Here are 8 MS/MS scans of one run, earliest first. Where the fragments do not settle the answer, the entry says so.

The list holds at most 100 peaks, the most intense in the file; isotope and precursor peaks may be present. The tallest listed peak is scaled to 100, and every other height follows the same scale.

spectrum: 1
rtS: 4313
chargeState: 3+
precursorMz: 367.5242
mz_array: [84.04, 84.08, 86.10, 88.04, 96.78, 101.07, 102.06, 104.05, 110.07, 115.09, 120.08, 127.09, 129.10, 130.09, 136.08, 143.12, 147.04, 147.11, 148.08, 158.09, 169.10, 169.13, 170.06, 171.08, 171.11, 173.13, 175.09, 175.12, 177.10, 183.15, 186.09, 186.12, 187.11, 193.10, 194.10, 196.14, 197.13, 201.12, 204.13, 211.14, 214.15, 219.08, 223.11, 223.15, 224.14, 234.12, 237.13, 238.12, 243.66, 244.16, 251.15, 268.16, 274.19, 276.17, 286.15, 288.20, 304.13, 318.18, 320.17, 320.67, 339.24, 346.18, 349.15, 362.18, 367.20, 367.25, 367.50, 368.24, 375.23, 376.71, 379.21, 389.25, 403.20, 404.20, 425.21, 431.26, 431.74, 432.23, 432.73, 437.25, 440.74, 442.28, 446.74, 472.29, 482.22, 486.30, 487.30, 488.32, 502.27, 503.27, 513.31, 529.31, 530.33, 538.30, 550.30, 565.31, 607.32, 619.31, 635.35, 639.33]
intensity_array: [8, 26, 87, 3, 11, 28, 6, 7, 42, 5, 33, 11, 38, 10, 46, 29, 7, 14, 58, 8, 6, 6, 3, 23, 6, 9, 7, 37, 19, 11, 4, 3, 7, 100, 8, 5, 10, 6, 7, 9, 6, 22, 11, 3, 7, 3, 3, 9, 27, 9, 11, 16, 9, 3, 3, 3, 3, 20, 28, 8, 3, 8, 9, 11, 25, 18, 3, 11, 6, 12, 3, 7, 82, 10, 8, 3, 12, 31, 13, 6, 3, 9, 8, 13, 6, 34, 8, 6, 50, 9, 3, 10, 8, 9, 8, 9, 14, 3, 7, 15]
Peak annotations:
175.12	y1
346.18	y3
403.20	y4
502.27	y5
639.33	y6
320.17	y6++
376.71	y7++
440.74	y8++
349.15	b2
158.09	y1-NH3
432.23	y8-NH3++
193.10	a1
223.15	int(LH-CO)
237.13	int(HV)
251.15	int(LH)
379.21	int(QLH)
84.04	Imm-Q-NH3
86.10	Imm-L/I
101.07	Imm-Q
110.07	Imm-H
136.08	Imm-Y
194.10	a1 M+1
320.67	y6++ M+1
404.20	y4 M+1
432.73	y8-NH3++ M+1
503.27	y5 M+1
Call: (+57.02)-YQLHVGGNR
Probability correct: 0.90
Competing matches: none

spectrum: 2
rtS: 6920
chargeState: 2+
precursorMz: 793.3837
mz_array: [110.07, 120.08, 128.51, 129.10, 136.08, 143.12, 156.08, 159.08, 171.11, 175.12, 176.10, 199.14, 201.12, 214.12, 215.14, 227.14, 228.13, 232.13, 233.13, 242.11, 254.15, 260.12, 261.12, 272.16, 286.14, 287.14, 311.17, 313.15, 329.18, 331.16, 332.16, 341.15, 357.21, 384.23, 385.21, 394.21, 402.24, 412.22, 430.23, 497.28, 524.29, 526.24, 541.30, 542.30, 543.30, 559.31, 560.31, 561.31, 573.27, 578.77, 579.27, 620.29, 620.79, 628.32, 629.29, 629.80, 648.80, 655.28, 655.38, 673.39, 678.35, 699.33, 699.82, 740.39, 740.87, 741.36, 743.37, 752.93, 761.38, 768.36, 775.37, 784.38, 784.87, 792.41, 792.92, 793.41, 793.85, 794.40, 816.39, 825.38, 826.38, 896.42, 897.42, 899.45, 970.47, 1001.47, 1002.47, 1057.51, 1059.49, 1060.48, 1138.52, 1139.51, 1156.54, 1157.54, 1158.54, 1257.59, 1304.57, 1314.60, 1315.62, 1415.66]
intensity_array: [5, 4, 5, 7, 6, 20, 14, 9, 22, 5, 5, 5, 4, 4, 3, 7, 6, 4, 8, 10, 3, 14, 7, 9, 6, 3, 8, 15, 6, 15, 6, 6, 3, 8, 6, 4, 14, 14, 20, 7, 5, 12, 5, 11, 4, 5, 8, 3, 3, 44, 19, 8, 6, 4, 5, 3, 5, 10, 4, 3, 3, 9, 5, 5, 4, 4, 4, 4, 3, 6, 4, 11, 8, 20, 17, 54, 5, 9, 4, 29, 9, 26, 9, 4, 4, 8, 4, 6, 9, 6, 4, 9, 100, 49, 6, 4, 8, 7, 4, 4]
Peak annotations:
156.08	y1
341.15	y3
526.24	y5
655.28	y6
768.36	y7
825.38	y8
896.42	y9
1059.49	y10
1156.54	y11
578.77	y11++
1257.59	y12
629.29	y12++
1314.60	y13
1415.66	y14
171.11	b2
272.16	b3
329.18	b4
430.23	b5
761.38	b8
1138.52	y11-H2O
1139.51	y11-NH3
620.29	y12-H2O++
648.80	y13-H2O++
699.33	y14-H2O++
254.15	b3-H2O
311.17	b4-H2O
412.22	b5-H2O
743.37	b8-H2O
143.12	a2
402.24	a5
784.38	parent-H2O++
159.08	int(TG)
201.12	int(VT)
233.13	int(PY-CO)
242.11	int(TGT-H2O)
260.12	int(TGT)
261.12	int(PY)
332.16	int(PYA)
110.07	Imm-H
136.08	Imm-Y
579.27	y11++ M+1
620.79	y12-H2O++ M+1
629.80	y12++ M+1
699.82	y14-H2O++ M+1
784.87	parent-H2O++ M+1
826.38	y8 M+1
897.42	y9 M+1
1157.54	y11 M+1
1158.54	y11 M+2
Call: AVTGTPYAGLENAGQH
Probability correct: 0.99
Competing matches: none

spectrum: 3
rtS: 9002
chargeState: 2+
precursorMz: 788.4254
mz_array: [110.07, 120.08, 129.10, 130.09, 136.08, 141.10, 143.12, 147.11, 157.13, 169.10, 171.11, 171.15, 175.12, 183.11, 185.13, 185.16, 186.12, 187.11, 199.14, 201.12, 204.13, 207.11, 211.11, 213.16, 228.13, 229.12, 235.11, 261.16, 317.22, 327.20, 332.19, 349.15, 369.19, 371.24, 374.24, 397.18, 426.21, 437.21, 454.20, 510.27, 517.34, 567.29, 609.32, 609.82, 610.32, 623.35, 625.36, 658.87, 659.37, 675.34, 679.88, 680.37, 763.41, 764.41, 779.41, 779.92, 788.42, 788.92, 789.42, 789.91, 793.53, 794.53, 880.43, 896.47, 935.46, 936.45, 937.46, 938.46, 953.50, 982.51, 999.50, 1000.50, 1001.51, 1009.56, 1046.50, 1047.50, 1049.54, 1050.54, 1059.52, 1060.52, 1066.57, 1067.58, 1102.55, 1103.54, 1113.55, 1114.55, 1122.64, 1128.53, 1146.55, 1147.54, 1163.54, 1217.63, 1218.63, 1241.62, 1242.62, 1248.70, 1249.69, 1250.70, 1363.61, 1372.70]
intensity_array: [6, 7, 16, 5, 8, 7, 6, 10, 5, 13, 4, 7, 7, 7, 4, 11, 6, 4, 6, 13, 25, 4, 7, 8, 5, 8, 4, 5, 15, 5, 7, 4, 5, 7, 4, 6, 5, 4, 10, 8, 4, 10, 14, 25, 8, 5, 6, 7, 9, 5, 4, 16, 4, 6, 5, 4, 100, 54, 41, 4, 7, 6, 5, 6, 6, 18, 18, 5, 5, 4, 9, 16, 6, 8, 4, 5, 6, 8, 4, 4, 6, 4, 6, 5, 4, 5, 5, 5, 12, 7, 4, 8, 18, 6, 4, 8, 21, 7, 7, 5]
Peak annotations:
147.11	y1
204.13	y2
317.22	y3
517.34	y5
896.47	y8
1009.56	y9
1122.64	y10
658.87	y11++
454.20	b4
567.29	b5
680.37	b6
1059.52	b9
1146.55	b10
1372.70	b12
129.10	y1-H2O
130.09	y1-NH3
186.12	y2-H2O
187.11	y2-NH3
763.41	b7-H2O
1128.53	b10-H2O
1241.62	b11-H2O
426.21	a4
779.41	parent-H2O++
788.42	parent++
110.07	Imm-H
136.08	Imm-Y
659.37	y11++ M+1
779.92	parent-H2O++ M+1
788.92	parent++ M+1
789.42	parent++ M+2
789.91	parent++ M+3
1060.52	b9 M+1
1147.54	b10 M+1
1242.62	b11-H2O M+1
Call: TSAH(+57.02)LLTYDSILGK
Probability correct: 0.70
Competing matches: none

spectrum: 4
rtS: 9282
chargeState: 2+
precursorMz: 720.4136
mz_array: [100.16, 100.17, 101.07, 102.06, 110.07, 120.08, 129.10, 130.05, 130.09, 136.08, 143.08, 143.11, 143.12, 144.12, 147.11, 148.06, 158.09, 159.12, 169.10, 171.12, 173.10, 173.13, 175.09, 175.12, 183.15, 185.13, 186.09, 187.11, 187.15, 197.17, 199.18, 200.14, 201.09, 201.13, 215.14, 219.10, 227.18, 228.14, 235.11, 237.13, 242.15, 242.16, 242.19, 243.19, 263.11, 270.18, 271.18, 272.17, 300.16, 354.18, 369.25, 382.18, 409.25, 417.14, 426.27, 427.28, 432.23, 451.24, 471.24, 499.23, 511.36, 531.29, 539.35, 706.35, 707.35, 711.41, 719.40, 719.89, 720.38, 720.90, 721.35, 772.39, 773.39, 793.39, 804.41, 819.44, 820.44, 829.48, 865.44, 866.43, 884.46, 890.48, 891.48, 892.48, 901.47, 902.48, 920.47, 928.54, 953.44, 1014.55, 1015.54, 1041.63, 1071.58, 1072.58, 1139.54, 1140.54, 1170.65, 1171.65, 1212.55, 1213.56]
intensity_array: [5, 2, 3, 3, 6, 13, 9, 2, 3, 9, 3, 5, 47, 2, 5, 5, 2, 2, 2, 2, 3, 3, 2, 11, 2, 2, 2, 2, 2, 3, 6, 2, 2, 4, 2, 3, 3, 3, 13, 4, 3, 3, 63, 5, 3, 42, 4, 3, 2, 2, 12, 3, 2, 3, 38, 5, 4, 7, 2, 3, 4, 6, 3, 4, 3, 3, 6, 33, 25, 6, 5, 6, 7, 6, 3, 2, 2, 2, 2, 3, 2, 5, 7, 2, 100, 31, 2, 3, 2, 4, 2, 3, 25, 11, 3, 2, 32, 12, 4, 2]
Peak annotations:
175.12	y1
804.41	y8
901.47	y9
451.24	y9++
1014.55	y10
1071.58	y11
1170.65	y12
171.12	b1
270.18	b2
369.25	b3
426.27	b4
539.35	b5
158.09	y1-NH3
143.12	a1
242.19	a2
511.36	a5
711.41	parent-H2O++
144.12	a1 M+1
243.19	a2 M+1
271.18	b2 M+1
427.28	b4 M+1
902.48	y9 M+1
1072.58	y11 M+1
1171.65	y12 M+1
Call: (+57.02)-LVVGIPSGVTGVER
Probability correct: 0.85
Competing matches: none

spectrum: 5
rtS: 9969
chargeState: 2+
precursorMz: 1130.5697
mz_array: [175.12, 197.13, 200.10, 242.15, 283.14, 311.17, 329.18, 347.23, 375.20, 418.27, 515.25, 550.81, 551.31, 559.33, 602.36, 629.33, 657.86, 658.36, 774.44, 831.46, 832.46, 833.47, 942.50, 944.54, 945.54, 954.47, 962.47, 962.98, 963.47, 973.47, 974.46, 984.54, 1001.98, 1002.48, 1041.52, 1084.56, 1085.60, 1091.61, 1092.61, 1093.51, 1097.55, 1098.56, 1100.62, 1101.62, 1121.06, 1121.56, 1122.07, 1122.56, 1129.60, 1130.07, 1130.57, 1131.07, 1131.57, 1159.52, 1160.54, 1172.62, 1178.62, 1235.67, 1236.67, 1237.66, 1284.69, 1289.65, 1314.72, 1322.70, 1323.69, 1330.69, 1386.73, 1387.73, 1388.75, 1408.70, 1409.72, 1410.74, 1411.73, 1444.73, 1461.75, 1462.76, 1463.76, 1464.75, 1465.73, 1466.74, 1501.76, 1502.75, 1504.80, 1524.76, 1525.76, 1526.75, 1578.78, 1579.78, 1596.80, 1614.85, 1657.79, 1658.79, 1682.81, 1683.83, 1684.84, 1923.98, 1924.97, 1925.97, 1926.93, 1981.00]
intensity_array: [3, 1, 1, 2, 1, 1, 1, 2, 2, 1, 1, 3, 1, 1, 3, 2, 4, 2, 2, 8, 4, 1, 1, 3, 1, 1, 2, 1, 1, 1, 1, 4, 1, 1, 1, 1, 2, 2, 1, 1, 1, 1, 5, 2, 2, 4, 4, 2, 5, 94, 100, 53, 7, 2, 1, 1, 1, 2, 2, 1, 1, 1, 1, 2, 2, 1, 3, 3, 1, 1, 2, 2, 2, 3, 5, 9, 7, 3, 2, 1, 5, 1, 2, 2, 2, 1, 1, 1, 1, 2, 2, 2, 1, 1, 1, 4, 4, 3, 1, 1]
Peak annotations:
175.12	y1
602.36	y5
1100.62	y10
550.81	y10++
1314.72	y12
657.86	y12++
1159.52	b11
1657.79	b16
1524.76	b15-H2O
1121.06	parent-H2O++
1121.56	parent-NH3++
1130.07	parent++
551.31	y10++ M+1
658.36	y12++ M+1
1101.62	y10 M+1
1122.07	parent-NH3++ M+1
1122.56	parent-NH3++ M+2
1130.57	parent++ M+1
1131.07	parent++ M+2
1131.57	parent++ M+3
1160.54	b11 M+1
1525.76	b15-H2O M+1
1658.79	b16 M+1
Call: ISAVC(+57.02)GELDVDGLRGDIVTNR with an M+1 precursor
Probability correct: 0.50
Competing matches: none

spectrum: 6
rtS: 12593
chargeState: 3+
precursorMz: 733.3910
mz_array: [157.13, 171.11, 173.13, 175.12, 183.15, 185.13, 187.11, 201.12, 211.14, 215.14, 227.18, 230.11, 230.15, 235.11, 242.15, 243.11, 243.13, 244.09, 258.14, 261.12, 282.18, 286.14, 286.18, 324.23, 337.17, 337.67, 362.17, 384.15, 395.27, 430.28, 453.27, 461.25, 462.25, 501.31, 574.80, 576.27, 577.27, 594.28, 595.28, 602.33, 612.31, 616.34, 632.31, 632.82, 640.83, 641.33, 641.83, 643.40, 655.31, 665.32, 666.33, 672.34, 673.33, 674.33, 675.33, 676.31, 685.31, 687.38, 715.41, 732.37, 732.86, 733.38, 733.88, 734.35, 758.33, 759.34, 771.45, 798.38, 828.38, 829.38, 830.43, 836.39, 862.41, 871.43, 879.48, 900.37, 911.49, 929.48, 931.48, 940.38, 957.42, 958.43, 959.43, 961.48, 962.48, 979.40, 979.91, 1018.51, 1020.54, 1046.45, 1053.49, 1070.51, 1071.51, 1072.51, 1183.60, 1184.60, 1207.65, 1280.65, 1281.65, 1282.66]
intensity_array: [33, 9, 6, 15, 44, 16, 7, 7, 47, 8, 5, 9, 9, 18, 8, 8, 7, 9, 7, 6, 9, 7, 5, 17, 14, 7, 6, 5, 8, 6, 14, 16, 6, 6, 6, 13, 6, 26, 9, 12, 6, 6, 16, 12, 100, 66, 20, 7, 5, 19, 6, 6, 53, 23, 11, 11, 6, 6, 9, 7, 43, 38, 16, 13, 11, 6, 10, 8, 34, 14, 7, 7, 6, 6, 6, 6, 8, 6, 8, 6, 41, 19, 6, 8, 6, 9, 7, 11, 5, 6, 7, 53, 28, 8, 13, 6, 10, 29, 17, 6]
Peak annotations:
175.12	y1
430.28	y4
501.31	y5
643.40	y7
771.45	y9
931.48	y10
1018.51	y11
171.11	b1
242.15	b2
685.31	b6
911.49	b8
Call: (+57.02)-LAQEEGLLVGISC(+57.02)GAAAAAAIR
Probability correct: 0.30
Competing matches: none

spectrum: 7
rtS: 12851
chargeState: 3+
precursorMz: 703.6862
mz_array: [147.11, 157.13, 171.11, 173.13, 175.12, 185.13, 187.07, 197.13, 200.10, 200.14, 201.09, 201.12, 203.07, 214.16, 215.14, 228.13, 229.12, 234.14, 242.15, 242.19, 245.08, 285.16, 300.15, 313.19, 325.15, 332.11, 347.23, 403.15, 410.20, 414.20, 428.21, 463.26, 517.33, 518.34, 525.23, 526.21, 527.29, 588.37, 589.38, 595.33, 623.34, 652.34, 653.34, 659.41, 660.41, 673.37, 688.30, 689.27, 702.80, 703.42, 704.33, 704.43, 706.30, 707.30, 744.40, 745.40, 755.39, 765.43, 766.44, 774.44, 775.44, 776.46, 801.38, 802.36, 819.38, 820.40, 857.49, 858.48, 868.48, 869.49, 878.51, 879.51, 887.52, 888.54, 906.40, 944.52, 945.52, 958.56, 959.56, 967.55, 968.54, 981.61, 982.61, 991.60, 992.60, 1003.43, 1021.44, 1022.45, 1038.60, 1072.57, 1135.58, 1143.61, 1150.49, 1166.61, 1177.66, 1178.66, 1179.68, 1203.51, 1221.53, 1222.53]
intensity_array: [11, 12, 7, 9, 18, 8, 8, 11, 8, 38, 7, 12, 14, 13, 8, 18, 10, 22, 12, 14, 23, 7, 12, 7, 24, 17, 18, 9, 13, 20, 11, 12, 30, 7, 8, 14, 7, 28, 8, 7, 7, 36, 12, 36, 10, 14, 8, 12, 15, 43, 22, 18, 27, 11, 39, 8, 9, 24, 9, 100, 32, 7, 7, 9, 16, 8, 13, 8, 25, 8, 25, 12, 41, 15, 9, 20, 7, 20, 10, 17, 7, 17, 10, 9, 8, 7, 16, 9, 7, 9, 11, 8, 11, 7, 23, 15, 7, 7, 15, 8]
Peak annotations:
147.11	y1
234.14	y2
347.23	y3
517.33	y5
588.37	y6
659.41	y7
774.44	y8
887.52	y9
958.56	y10
242.15	b2
313.19	b3
428.21	b4
706.30	b6
819.38	b7
1021.44	b9
1150.49	b10
1221.53	b11
525.23	b5-H2O
526.21	b5-NH3
688.30	b6-H2O
689.27	b6-NH3
801.38	b7-H2O
802.36	b7-NH3
1003.43	b9-H2O
1203.51	b11-H2O
214.16	a2
157.13	int(LA-CO)
171.11	int(GL)
173.13	int(LS-CO)
185.13	int(LA)
187.07	int(AD)
200.10	int(AAG)
201.09	int(EA)
201.12	int(LS)
203.07	int(SD)
229.12	int(ID)
245.08	int(DE)
300.15	int(LAD)
332.11	int(SDE)
403.15	int(SDEA)
518.34	y5 M+1
589.38	y6 M+1
660.41	y7 M+1
707.30	b6 M+1
775.44	y8 M+1
959.56	y10 M+1
1022.45	b9 M+1
1222.53	b11 M+1
Call: QLADDYLSDEAIDAAGLLSK with an M+1 precursor
Probability correct: 0.99
Competing matches: none

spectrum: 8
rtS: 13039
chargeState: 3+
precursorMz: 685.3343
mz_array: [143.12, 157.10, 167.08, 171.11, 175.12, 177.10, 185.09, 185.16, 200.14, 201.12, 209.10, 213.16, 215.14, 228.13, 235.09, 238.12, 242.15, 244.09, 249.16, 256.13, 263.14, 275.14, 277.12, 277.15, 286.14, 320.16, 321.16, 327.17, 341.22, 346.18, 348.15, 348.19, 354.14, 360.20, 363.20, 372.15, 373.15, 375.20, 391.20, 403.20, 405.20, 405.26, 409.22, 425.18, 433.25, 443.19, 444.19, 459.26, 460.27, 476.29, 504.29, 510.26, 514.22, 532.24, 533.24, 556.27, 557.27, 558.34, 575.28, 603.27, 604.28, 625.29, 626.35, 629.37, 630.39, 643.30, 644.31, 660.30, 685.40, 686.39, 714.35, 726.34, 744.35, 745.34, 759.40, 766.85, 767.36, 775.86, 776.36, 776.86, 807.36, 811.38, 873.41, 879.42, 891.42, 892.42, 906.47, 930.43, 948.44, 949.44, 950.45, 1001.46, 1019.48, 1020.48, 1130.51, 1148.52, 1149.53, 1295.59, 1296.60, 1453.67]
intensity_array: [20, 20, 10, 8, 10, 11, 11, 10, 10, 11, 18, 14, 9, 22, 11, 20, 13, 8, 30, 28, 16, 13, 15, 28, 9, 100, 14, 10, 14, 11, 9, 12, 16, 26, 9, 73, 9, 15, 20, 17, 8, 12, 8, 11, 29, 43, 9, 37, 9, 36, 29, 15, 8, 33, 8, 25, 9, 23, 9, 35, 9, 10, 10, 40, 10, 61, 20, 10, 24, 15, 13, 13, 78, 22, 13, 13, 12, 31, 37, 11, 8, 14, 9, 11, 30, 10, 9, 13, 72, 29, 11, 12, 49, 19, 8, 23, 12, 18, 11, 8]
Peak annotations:
235.09	y2
372.15	y3
443.19	y4
556.27	y5
643.30	y6
744.35	y7
891.42	y8
948.44	y9
1019.48	y10
1148.52	y11
1295.59	y12
1453.67	y14
775.86	y15++
811.38	y16++
157.10	b2
320.16	b3
433.25	b4
504.29	b5
759.40	b8
906.47	b9
354.14	y3-H2O
425.18	y4-H2O
625.29	y6-H2O
726.34	y7-H2O
873.41	y8-H2O
930.43	y9-H2O
1001.46	y10-H2O
1130.51	y11-H2O
766.85	y15-H2O++
476.29	a5
167.08	int(PS-H2O)
185.09	int(PS)
201.12	int(SL)
209.10	int(AH)
238.12	int(APS-H2O)
249.16	int(YL-CO)
256.13	int(APS)
263.14	int(VY)
277.12	int(FE)
277.15	int(YL)
327.17	int(APSA)
348.15	int(AFE)
348.19	int(YLA)
403.20	int(PSAF)
409.22	int(SLAH)
532.24	int(PSAFE)
603.27	int(PSAFEA)
321.16	b3 M+1
444.19	y4 M+1
533.24	int(PSAFE) M+1
557.27	y5 M+1
604.28	int(PSAFEA) M+1
644.31	y6 M+1
767.36	y15-H2O++ M+1
776.36	y15++ M+1
776.86	y15++ M+2
892.42	y8 M+1
949.44	y9 M+1
950.45	y9 M+2
1020.48	y10 M+1
1149.53	y11 M+1
1296.60	y12 M+1
Call: GVYLAPSAFEAGFTSLAHSE
Probability correct: 0.99
Competing matches: none

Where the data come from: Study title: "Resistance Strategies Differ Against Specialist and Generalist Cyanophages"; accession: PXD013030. Sample details: organism: Synechococcus; treatment: cyanophage infection. Protease: trypsin. Mass spectrometer Q Exactive, fragmentation HCD.